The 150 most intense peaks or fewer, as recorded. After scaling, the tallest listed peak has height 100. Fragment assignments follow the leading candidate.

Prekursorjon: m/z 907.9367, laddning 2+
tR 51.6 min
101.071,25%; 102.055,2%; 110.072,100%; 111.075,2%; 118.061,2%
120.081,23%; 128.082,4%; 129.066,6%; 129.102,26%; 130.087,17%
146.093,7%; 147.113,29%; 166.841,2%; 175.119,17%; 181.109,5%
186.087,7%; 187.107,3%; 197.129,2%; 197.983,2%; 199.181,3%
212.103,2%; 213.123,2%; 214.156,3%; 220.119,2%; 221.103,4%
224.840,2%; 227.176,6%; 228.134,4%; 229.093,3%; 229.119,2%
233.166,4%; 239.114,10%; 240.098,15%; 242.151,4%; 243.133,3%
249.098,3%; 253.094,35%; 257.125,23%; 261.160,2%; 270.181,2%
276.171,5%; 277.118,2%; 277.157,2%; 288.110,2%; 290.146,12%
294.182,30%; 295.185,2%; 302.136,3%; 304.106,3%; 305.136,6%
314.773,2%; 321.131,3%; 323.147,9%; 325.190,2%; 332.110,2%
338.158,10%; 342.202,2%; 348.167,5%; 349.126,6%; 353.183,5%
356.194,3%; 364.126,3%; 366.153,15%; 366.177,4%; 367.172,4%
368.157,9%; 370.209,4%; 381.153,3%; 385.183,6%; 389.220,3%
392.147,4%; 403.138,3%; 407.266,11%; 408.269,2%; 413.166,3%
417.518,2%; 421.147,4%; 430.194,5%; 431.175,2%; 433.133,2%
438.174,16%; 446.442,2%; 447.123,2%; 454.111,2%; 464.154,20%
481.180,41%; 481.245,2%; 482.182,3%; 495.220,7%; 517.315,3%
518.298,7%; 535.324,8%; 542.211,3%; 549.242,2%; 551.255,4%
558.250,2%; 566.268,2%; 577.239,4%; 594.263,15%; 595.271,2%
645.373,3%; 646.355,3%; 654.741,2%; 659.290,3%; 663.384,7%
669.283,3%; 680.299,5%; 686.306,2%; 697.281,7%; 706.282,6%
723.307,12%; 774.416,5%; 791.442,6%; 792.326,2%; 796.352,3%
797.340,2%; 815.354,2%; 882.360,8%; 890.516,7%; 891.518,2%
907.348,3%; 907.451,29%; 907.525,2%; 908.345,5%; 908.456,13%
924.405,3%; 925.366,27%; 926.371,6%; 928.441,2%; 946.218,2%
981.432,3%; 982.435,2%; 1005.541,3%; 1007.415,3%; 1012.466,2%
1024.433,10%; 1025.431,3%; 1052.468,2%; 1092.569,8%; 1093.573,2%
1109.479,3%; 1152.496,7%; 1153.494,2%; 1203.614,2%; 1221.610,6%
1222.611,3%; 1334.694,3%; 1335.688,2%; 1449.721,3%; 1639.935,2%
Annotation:
mz,ion
147.11,y1 +K
294.18,y2 +F
407.27,y3 +L
535.32,y4 +Q
663.38,y5 +Q
791.44,y6 +Q
890.52,y7 +V
1005.54,y8 +D
1092.57,y9 +S
1221.61,y10 +E
1334.69,y11 +L
1449.72,y12 +D
229.09,b2 +(carb)-GQ
366.15,b3 +H
481.18,b4 +D
594.26,b5 +L
723.31,b6 +E
925.37,b8 +SD
1024.43,b9 +V
1152.50,b10 +Q
129.10,y1-H2O
130.09,y1-NH3
276.17,y2-H2O
277.16,y2-NH3
517.32,y4-H2O
518.30,y4-NH3
646.36,y5-NH3
774.42,y6-NH3
349.13,b3-NH3
464.15,b4-NH3
577.24,b5-NH3
706.28,b6-NH3
792.33,b7-H2O
1007.42,b9-NH3
338.16,a3
566.27,a5
214.16,internal QL-CO
228.13,internal VQ
229.12,internal DL
233.17,internal LF-CO
242.15,internal QL
243.13,internal LE
253.09,internal HD
257.13,internal QQ
261.16,internal LF
302.14,internal SDV
332.11,internal ESD
356.19,internal VQQ
366.18,internal HDL
370.21,internal QQL
381.15,internal QHD
385.18,internal QQQ
389.22,internal QLF
430.19,internal SDVQ
431.18,internal ESDV
495.22,internal HDLE
101.07,immonium Q
102.06,immonium E
110.07,immonium H
120.08,immonium F
111.08,immonium H+i
295.19,y2+i
408.27,y3+i
482.18,b4+i
595.27,b5+i
891.52,y7+i
926.37,b8+i
1025.43,b9+i
1093.57,y9+i
1153.49,b10+i
1222.61,y10+i
1335.69,y11+i
Peptide call: (carb)-GQHDLESDVQQQLFK
Conf.: near certain, 99%
Mods: carbamylation on the N-terminus | Molecular formula: C77H119N23O28 | Matched intensity: 66% | Bond coverage: 13 of 14 | Measured neutral mass: 1813.859 Da | Residues whose order the peaks leave open: G1-Q2

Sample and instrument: Species sampled: Homo sapiens. Proteolysis was carried out with trypsin. Fragmentation was done with HCD.